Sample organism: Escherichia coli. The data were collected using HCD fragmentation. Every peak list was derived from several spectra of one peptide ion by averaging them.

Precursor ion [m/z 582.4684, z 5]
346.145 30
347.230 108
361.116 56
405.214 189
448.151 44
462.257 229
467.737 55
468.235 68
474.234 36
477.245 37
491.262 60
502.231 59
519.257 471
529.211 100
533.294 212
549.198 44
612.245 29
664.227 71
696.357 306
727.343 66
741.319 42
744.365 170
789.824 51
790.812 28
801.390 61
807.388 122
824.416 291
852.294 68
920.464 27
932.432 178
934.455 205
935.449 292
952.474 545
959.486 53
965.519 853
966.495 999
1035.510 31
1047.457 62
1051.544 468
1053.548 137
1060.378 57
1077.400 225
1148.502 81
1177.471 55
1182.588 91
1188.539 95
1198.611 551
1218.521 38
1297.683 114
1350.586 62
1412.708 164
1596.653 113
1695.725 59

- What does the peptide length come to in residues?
  Residues: 25.

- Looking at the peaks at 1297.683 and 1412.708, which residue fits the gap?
  Subtraction gives 115.025, which matches the residue mass of aspartate (D) (115.027).

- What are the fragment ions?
  y3 +TVK: 347.230
y4 +D: 462.257
y5 +A: 533.294
y6 +Y: 696.357
y7 +Q: 824.416
y8 +Q: 952.474
y9 +V: 1051.544
y10 +F: 1198.611
y11 +V: 1297.683
y12 +D: 1412.708
b3 +YQL: 405.214
b4 +N: 519.257
b6 +PQ: 744.365
b7 +G: 801.390
b8 +M: 932.432
b9 +D: 1047.457
b10 +T: 1148.502
y7-NH3: 807.388
y8-NH3: 935.449
y8-H2O 2+: 467.737
b4-NH3: 502.231
b6-NH3: 727.343
b11-NH3: 1218.521
a4: 491.262
int. PQGMD: 529.211

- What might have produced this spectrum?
  YQLNPQGMDTSNM(+15.99)DVFVQQYADTVK
Estimated confidence: 98%

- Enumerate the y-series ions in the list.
  y3, y4, y5, y6, y7, y8, y9, y10, y11 and y12.

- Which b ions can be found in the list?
  b3, b4, b6, b7, b8, b9 and b10.

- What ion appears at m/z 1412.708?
  m/z 1412.708, ion y12, the last 12 residues (DVFVQQYADTVK), charge 1+.